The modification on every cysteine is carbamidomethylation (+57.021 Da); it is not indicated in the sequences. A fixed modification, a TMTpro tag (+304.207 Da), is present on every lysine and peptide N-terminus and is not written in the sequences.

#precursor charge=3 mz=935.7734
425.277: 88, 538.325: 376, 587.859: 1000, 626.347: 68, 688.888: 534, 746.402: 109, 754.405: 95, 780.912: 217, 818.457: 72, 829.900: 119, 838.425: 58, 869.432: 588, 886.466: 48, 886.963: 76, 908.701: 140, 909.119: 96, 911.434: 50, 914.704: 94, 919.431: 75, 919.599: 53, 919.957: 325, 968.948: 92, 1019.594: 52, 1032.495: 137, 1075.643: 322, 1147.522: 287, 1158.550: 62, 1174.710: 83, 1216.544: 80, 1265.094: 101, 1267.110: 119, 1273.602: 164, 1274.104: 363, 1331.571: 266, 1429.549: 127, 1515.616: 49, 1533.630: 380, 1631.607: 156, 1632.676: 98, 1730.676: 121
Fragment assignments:
425.277	y4++
1075.643	y6
538.325	y6++
1174.710	y7
587.859	y7++
688.888	y9++
746.402	y10++
829.900	y11++
968.948	y13++
626.347	b3
754.405	b4
869.432	b5
1032.495	b6
1147.522	b7
1429.549	b9
1631.607	b11
1730.676	b12
780.912	y11-H3PO4++
838.425	y12-H3PO4++
919.957	y13-H3PO4++
1158.550	y17-H3PO4++
1216.544	b8-H3PO4
1331.571	b9-H3PO4
1533.630	b11-H3PO4
1267.110	b17-H3PO4++
Sequences that fit:
1) SAYQDYDS[Phospho]DSDVPEELKR, probability 99%
Monoisotopic mass: 2804.3039 Da | Precursor mass error: -2.0 ppm | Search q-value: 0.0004 | Measured neutral mass: 2804.298 Da | Residues the ladder does not order: S1-Y3, S10-D11, P13-E14, E15-R18

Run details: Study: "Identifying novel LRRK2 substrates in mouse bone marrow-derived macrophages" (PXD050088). Organism(s): Mus musculus. Sample details: material: bone marrow-derived macrophages. Digested with trypsin. Acquisition details: instrument Orbitrap Eclipse, fragmentation CID.